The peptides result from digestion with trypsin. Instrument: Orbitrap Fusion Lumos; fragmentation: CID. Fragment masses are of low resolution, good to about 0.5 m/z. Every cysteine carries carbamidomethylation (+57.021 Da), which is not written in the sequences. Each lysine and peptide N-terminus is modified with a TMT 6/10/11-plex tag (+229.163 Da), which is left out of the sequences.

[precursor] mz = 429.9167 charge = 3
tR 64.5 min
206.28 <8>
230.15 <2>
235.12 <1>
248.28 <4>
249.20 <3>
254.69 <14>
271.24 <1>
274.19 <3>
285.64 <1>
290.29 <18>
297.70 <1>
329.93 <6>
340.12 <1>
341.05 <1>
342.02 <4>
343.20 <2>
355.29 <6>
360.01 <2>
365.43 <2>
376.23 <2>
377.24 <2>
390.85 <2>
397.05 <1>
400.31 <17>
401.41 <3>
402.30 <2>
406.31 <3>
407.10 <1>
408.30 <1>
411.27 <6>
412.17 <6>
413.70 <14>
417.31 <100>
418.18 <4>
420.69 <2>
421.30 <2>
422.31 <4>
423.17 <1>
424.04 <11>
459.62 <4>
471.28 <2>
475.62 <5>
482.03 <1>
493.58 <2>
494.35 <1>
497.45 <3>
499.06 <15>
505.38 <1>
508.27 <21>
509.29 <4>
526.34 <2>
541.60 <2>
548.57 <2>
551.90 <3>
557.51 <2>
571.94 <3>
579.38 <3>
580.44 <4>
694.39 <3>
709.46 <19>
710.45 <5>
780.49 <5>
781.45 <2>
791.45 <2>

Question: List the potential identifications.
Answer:
  LGPPDAPHVR | 0.99

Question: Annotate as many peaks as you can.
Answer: 254.69 (y4^2) | 274.19 (y2) | 290.29 (y5^2) | 355.29 (b5^2) | 400.31 (b2) | 401.41 (b2+i) | 411.27 (y3) | 424.04 (prec-18^3) | 497.45 (b3) | 499.06 (b8-18^2) | 508.27 (y4 or b8^2) | 579.38 (y5) | 694.39 (y6) | 709.46 (b5) | 710.45 (b5+i) | 780.49 (b6) | 781.45 (b6+i) | 791.45 (y7)

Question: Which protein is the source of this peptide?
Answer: Obscurin (Obscn, A2AAJ9), residues 149 to 158.

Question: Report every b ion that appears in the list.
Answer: b2, b3, b5 and b6.

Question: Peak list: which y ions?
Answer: y2, y3, y4, y5, y6 and y7.

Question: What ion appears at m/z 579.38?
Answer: m/z: 579.38 | Ion: y5 | Description: the last 5 residues (APHVR), charge 1+